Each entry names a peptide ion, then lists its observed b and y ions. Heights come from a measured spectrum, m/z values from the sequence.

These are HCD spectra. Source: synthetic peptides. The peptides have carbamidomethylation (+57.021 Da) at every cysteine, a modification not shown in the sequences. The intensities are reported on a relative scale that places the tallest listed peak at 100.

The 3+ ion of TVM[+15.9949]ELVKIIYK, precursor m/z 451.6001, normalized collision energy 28
    147.113: 11 y1
    201.123: 15 b2
    310.176: 16 y2
    332.723: 2 y5++
    382.257: 2 y6++
    423.260: 7 y3
    438.799: 3 y7++
    477.201: 3 b4
    503.321: 6 y8++
    536.344: 11 y4
    576.839: 100 y9++
    590.285: 2 b5
    626.373: 27 y10++
    664.439: 11 y5
    689.354: 2 b6
    763.508: 11 y6
    876.592: 9 y7
    930.533: 2 b8
    1005.634: 5 y8

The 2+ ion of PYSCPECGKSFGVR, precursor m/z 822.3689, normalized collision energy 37
    175.119: 12 y1
    261.123: 29 b2
    331.209: 5 y3
    348.155: 22 b3
    455.732: 4 y8++
    478.277: 6 y4
    508.186: 6 b4
    520.253: 3 y9++
    565.309: 13 y5
    568.779: 23 y10++
    648.795: 8 y11++
    692.311: 5 y12++
    693.404: 4 y6
    750.426: 16 y7
    773.842: 3 y13++
    910.456: 27 y8
    1039.499: 12 y9
    1136.552: 100 y10
    1296.582: 12 y11
    1383.614: 24 y12
    1546.678: 5 y13

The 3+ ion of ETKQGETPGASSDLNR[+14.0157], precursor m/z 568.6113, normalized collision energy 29
    189.135: 2 y1
    231.098: 2 b2
    303.178: 4 y2
    309.664: 1 y5++
    353.180: 3 y6++
    416.262: 15 y3
    464.722: 3 b9++
    465.736: 100 y9++
    487.251: 2 b4
    500.241: 3 b10++
    516.259: 9 y10++
    531.289: 17 y4
    544.273: 10 b5
    609.291: 1 y12++
    618.321: 29 y5
    673.315: 5 b6
    705.353: 45 y6
    737.368: 5 y14++
    774.363: 10 b7
    776.390: 14 y7
    833.411: 32 y8
    928.437: 2 b9
    930.464: 19 y9
    999.474: 2 b10

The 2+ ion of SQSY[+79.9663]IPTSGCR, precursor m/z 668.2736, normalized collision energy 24
    175.119: 1 y1
    216.098: 28 b2
    303.130: 6 b3
    392.171: 3 y3
    479.203: 5 y4
    546.160: 17 b4
    560.728: 8 y9++
    580.251: 3 y5
    624.758: 3 y10++
    659.244: 47 b5
    677.304: 100 y6
    790.388: 19 y7
    1033.417: 12 y8
    1120.449: 53 y9

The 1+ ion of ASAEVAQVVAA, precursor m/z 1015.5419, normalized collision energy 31
    159.076: 6 b2
    359.156: 57 b4
    458.225: 99 b5
    487.287: 8 y5
    529.262: 63 b6
    657.320: 81 b7
    756.389: 100 b8
    855.457: 10 b9